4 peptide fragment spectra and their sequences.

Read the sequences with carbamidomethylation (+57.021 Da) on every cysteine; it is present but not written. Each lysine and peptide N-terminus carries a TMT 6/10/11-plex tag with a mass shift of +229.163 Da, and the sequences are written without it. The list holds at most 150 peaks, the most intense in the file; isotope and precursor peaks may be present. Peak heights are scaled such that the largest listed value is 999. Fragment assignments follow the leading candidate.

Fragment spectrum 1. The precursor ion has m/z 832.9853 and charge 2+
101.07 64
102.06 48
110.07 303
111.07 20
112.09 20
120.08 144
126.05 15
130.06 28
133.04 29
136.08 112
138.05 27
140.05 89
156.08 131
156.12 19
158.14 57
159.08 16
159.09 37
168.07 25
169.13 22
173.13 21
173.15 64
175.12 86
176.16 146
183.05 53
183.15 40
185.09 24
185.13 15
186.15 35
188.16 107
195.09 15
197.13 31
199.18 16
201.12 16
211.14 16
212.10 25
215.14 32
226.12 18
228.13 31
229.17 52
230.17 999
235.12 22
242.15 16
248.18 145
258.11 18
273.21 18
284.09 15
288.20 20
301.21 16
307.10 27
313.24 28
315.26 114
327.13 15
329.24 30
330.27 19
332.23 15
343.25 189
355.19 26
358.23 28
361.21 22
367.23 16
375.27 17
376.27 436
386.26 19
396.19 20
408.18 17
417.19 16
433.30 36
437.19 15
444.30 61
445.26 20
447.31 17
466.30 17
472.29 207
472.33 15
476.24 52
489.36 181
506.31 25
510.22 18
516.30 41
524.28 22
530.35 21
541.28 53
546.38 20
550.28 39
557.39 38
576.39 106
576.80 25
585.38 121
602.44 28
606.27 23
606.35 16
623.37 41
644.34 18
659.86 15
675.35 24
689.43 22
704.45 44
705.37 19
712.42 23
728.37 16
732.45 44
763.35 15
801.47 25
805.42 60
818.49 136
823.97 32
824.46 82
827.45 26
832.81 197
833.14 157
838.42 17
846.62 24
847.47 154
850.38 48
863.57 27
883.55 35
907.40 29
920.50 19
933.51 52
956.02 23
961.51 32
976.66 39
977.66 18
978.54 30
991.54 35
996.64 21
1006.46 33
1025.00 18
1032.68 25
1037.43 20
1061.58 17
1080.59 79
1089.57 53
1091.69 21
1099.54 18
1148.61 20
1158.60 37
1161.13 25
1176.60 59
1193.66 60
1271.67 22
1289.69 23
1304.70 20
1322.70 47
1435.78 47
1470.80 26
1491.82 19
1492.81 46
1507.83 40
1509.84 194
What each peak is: 376.27 = y1, 489.36 = y2, 576.39 = y3, 704.45 = y4, 818.49 = y5, 933.51 = y6, 1080.59 = y7, 1193.66 = y8, 1322.70 = y9, 343.25 = b1, 472.29 = b2, 585.38 = b3, 732.45 = b4, 847.47 = b5, 961.51 = b6, 1089.57 = b7, 1176.60 = b8, 1289.69 = b9, 472.33 = y2-NH3, 801.47 = y5-NH3, 1304.70 = y9-H2O, 1158.60 = b8-H2O, 1271.67 = b9-H2O, 315.26 = a1, 444.30 = a2, 557.39 = a3, 1061.58 = a7, 1148.61 = a8, 823.97 = parent-H2O++, 824.46 = parent-NH3++, 101.07 = Imm-Q, 102.06 = Imm-E, 120.08 = Imm-F, 230.17 = whole tag
Matches:
1. LELFDNQSIK	99%
Modified residues: only the fixed ones; Elemental formula: C70[13C]8H127N15[15N]2O22; Calculated mass: 1663.9551 Da; Cleavages seen: 9 of 9; Organism: Nematostella vectensis; Order not fixed by the main ion series: none

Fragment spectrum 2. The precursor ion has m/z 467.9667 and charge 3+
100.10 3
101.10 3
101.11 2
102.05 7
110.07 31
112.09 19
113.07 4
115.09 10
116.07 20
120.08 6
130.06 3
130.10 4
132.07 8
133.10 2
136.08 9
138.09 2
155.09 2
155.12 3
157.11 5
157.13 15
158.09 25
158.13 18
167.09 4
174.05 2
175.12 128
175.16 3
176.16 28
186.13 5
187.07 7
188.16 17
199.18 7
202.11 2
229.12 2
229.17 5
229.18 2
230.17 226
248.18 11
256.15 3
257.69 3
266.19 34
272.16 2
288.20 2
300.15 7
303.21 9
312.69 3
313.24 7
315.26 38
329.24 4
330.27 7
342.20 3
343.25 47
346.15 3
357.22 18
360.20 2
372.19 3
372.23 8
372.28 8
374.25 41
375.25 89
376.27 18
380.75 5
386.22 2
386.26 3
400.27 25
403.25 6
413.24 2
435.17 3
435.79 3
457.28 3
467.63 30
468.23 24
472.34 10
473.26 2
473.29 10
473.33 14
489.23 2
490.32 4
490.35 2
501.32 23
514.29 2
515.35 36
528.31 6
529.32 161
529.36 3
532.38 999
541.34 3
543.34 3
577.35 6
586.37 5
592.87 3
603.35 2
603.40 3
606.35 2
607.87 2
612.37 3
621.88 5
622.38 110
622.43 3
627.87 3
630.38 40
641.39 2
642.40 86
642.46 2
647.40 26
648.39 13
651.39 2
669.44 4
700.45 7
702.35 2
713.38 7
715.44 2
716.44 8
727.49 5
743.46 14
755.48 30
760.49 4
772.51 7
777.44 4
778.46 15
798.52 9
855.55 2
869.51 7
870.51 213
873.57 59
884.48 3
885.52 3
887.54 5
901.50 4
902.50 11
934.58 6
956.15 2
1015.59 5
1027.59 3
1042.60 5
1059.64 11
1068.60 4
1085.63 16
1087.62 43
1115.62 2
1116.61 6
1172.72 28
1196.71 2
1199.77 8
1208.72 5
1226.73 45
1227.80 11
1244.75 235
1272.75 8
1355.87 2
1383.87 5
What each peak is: 175.12 = y1, 532.38 = y2, 647.40 = y3, 760.49 = y4, 380.75 = y4++, 873.57 = y5, 1059.64 = y7, 343.25 = b1, 400.27 = b2, 529.32 = b3, 642.40 = b4, 755.48 = b5, 870.51 = b6, 157.11 = y1-H2O, 158.09 = y1-NH3, 515.35 = y2-NH3, 630.38 = y3-NH3, 743.46 = y4-NH3, 372.23 = y4-NH3++, 855.55 = y5-H2O, 1042.60 = y7-NH3, 315.26 = a1, 372.28 = a2, 501.32 = a3, 727.49 = a5, 187.07 = int GE, 229.12 = int LD, 300.15 = int GEL, 342.20 = int LLD, 413.24 = int GELL, 473.29 = int DK, 586.37 = int LDK, 102.05 = Imm-E, 112.09 = Imm-R-NH3, 230.17 = whole tag
Matches:
1. IGELLDKR	99%
Modified residues: only the fixed ones; Elemental formula: C57[13C]8H114N14[15N]2O17; Calculated mass: 1400.8757 Da; Cleavages seen: 7 of 7; Organism: Nematostella vectensis; Order not fixed by the main ion series: none

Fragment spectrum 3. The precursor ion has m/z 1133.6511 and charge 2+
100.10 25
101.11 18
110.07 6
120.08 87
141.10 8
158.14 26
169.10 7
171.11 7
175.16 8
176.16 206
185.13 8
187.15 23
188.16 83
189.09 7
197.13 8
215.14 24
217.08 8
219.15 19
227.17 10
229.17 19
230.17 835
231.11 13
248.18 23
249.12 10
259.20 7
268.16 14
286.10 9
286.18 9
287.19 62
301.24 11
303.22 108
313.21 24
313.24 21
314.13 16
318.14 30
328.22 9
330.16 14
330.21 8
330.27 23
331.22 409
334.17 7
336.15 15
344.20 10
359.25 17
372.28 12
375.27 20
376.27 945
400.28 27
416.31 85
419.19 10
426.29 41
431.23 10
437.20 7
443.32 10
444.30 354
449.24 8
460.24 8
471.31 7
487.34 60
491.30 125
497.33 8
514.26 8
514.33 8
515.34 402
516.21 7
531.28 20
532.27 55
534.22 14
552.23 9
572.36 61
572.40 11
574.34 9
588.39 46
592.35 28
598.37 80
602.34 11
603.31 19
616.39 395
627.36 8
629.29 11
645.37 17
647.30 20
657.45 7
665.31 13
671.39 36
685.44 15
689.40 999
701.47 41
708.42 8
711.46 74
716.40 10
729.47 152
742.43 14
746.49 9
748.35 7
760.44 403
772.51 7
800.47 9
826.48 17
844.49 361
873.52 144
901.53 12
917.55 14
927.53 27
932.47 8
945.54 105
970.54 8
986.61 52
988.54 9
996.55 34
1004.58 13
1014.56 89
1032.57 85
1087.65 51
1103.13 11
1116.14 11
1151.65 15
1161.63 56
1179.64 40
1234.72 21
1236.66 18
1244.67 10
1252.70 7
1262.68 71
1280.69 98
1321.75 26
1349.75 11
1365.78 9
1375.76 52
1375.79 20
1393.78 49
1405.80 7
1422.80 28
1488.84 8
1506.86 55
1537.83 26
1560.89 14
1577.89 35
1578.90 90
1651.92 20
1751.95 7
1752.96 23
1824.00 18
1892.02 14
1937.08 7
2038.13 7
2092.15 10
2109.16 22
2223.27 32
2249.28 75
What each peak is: 376.27 = y1, 491.30 = y2, 592.35 = y3, 689.40 = y4, 760.44 = y5, 873.52 = y6, 986.61 = y7, 1087.65 = y8, 1234.72 = y9, 1321.75 = y10, 1422.80 = y11, 1537.83 = y12, 1751.95 = y14, 331.22 = b1, 444.30 = b2, 515.34 = b3, 616.39 = b4, 729.47 = b5, 844.49 = b6, 945.54 = b7, 1032.57 = b8, 1179.64 = b9, 1280.69 = b10, 1393.78 = b11, 1506.86 = b12, 1577.89 = b13, 359.25 = y1-NH3, 574.34 = y3-H2O, 671.39 = y4-H2O, 742.43 = y5-H2O, 426.29 = b2-H2O, 497.33 = b3-H2O, 598.37 = b4-H2O, 711.46 = b5-H2O, 826.48 = b6-H2O, 927.53 = b7-H2O, 1014.56 = b8-H2O, 1161.63 = b9-H2O, 1262.68 = b10-H2O, 1375.76 = b11-H2O, 1488.84 = b12-H2O, 303.22 = a1, 416.31 = a2, 487.34 = a3, 588.39 = a4, 701.47 = a5, 917.55 = a7, 1004.58 = a8, 1151.65 = a9, 1252.70 = a10, 1365.78 = a11, 141.10 = int AP-CO, 169.10 = int AP, 185.13 = int LA, 187.15 = int TI-CO, 189.09 = int TS, 197.13 = int TI-H2O, 215.14 = int TI, 217.08 = int DT, 227.17 = int LL, 231.11 = int FT-H2O, 249.12 = int FT, 268.16 = int LAT-H2O, 286.18 = int LAT, 314.13 = int PTD, 318.14 = int TSF-H2O, 328.22 = int TLL, 330.16 = int TID, 336.15 = int TSF, 437.20 = int TSFT, 449.24 = int SFTL, 120.08 = Imm-F, 230.17 = whole tag
Matches:
1. TLATIDTSFTLLAPTDK	99%
Modified residues: only the fixed ones; Elemental formula: C97[13C]8H174N20[15N]2O32; Calculated mass: 2265.2874 Da; Cleavages seen: 16 of 16; Organism: Nematostella vectensis; Order not fixed by the main ion series: none

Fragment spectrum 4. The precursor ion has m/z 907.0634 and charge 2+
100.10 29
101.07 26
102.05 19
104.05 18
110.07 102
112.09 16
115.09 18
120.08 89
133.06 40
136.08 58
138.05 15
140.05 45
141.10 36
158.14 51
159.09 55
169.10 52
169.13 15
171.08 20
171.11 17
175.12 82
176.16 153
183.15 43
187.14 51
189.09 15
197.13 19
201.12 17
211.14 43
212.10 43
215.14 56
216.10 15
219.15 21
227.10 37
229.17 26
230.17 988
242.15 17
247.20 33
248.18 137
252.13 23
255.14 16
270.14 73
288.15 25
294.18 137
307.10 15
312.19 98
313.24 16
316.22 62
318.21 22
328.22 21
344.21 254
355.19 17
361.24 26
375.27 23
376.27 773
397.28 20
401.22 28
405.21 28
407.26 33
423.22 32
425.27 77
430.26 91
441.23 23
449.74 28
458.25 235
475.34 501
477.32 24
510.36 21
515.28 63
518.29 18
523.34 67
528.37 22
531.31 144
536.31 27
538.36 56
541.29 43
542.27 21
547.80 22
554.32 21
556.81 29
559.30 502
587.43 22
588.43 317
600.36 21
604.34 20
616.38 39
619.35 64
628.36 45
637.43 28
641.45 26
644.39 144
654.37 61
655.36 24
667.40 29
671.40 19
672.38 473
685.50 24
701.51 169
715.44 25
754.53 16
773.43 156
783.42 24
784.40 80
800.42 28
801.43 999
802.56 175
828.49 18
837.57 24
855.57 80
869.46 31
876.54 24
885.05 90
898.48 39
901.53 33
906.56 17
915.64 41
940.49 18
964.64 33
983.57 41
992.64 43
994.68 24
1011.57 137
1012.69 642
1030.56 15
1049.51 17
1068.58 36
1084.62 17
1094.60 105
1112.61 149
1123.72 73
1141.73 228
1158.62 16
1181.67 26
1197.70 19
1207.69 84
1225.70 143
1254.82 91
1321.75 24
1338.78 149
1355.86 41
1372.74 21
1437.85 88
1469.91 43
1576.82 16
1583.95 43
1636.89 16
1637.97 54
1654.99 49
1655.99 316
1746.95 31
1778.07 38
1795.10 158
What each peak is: 376.27 = y1, 475.34 = y2, 588.43 = y3, 701.51 = y4, 802.56 = y5, 915.64 = y6, 1012.69 = y7, 1141.73 = y8, 1254.82 = y9, 1355.86 = y10, 1469.91 = y11, 344.21 = b1, 458.25 = b2, 559.30 = b3, 672.38 = b4, 801.43 = b5, 898.48 = b6, 1011.57 = b7, 1112.61 = b8, 1225.70 = b9, 1338.78 = b10, 1437.85 = b11, 994.68 = y7-H2O, 1123.72 = y8-H2O, 441.23 = b2-NH3, 541.29 = b3-H2O, 542.27 = b3-NH3, 654.37 = b4-H2O, 655.36 = b4-NH3, 783.42 = b5-H2O, 784.40 = b5-NH3, 1094.60 = b8-H2O, 1207.69 = b9-H2O, 1321.75 = b10-NH3, 316.22 = a1, 430.26 = a2, 531.31 = a3, 644.39 = a4, 773.43 = a5, 983.57 = a7, 1084.62 = a8, 1197.70 = a9, 183.15 = int PL-CO, 187.14 = int TI-CO, 197.13 = int TI-H2O, 211.14 = int PL, 215.14 = int TI, 216.10 = int NT, 227.10 = int EP, 294.18 = int PLT-H2O, 312.19 = int PLT, 328.22 = int LTL, 425.27 = int PLTL, 538.36 = int PLTLI, 637.43 = int PLTLIV, 102.05 = Imm-E, 230.17 = whole tag
Matches:
1. NNTIEPLTLIVK	99%
Modified residues: only the fixed ones; Elemental formula: C77[13C]8H147N17[15N]2O23; Calculated mass: 1812.1126 Da; Cleavages seen: 11 of 11; Organism: Nematostella vectensis; Order not fixed by the main ion series: none

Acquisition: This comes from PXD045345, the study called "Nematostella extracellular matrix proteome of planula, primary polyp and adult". Origin (species): Nematostella vectensis. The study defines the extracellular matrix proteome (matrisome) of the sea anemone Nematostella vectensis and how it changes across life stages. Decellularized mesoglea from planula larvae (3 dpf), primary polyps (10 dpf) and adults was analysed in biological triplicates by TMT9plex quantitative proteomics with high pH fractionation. The peptides result from digestion with trypsin. Spectra from Q Exactive.